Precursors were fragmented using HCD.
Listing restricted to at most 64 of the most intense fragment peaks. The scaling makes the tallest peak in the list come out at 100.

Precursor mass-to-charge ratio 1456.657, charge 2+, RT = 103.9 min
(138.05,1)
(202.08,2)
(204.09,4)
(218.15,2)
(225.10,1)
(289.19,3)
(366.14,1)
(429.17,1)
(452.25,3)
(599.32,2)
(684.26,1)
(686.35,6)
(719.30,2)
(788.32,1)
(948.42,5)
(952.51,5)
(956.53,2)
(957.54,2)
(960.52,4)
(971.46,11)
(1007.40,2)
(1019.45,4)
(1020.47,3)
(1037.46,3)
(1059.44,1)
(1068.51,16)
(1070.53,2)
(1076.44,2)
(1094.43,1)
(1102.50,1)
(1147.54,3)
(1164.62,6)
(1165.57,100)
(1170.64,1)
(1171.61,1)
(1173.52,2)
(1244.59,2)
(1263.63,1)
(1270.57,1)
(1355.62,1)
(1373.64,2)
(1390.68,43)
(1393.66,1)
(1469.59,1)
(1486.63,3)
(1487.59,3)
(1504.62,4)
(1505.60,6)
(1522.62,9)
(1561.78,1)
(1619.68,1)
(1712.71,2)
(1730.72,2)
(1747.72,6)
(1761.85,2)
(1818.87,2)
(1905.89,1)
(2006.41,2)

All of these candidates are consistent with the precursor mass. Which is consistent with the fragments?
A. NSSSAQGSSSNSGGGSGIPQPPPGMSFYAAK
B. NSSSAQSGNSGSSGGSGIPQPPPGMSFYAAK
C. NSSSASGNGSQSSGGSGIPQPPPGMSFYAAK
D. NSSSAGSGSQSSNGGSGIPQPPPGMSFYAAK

Answer: A

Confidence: very strong
Matched peaks:
- 218.15: y2
- 289.19: y3
- 452.25: y4
- 599.32: y5
- 686.35: y6
- 971.46: y9
- 1068.51: y10
- 1165.57: y11
- 1390.68: y13
- 1761.85: y18
- 1818.87: y19
- 1905.89: y20
- 202.08: b2
- 719.30: b8
- 1007.40: b11
- 1094.43: b12
- 1522.62: b18
- 1619.68: b19
- 1747.72: b20
- 1147.54: y11-18
- 1373.64: y13-17
- 429.17: b5-18
- 788.32: b9-18
- 1504.62: b18-18
- 1505.60: b18-17
- 1730.72: b20-17